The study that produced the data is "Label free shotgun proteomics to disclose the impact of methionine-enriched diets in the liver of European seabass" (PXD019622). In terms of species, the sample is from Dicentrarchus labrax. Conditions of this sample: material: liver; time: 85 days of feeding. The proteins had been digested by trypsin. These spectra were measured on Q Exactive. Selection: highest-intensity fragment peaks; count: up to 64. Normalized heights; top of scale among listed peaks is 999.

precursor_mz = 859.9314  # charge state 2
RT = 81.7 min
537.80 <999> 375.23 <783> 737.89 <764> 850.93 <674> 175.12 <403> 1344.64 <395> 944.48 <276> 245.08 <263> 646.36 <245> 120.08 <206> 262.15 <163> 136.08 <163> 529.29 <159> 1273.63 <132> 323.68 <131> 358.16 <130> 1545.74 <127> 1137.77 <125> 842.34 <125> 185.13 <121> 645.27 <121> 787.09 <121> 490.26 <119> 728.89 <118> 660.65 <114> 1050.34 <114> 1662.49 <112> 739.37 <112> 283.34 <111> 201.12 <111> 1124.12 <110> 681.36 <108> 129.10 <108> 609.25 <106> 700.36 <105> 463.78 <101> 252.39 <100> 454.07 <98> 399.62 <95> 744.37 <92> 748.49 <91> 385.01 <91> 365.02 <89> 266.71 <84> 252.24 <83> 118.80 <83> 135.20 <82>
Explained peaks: 537.80 y9++ | 375.23 y3 | 737.89 y13++ | 850.93 p-H2O++ | 175.12 y1 | 1344.64 b12 | 944.48 y8-NH3 | 245.08 b2 | 646.36 y5 | 262.15 y2 | 1273.63 y11-NH3 | 358.16 b3 | 185.13 IA internal | 645.27 b6 | 490.26 y4 | 728.89 y13-H2O++ | 201.12 IS internal | 681.36 y12++ | 744.37 y6-NH3
Proposed sequence: EDIATDISLDRDLSR [0.99]
PTMs: none
Elemental formula: C70H119N21O29
Monoisotopic mass: 1717.8483 Da
Precursor mass error: -0.0 ppm
Bond coverage: 8 of 14
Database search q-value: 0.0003
Precursor neutral mass: 1717.848 Da
Stretches of unproven order: E1-D2, A4-D6, I7-D10